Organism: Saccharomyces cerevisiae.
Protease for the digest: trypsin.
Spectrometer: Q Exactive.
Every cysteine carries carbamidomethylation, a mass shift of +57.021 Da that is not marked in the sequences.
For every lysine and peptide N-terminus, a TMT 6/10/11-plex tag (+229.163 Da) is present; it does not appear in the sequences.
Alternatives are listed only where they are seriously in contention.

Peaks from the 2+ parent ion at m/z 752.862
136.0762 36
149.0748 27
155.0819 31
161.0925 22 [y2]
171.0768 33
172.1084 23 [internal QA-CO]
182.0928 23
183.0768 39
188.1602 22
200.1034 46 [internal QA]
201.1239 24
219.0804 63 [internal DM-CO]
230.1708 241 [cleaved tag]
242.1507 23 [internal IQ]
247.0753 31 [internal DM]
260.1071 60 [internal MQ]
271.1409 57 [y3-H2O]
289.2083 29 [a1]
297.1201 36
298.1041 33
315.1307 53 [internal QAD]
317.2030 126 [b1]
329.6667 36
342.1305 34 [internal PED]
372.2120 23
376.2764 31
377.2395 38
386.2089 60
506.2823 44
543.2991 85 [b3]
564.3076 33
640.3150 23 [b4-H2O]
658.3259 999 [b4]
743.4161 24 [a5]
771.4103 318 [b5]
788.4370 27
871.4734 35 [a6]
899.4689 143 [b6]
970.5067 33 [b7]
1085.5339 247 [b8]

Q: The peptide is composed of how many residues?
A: The peptide is 12 residues long.

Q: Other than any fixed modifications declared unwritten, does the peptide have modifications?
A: The answer is no.

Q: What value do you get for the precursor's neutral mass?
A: First m/z − 1.00728, then × 2: 1503.709 Da.

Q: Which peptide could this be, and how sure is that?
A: SPEDIQADMQAA, 99%

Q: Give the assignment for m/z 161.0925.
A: The ion observed at m/z 161.0925 is y2. It represents the last 2 residues (AA), charge 1+.

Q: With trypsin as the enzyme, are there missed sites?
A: No, none.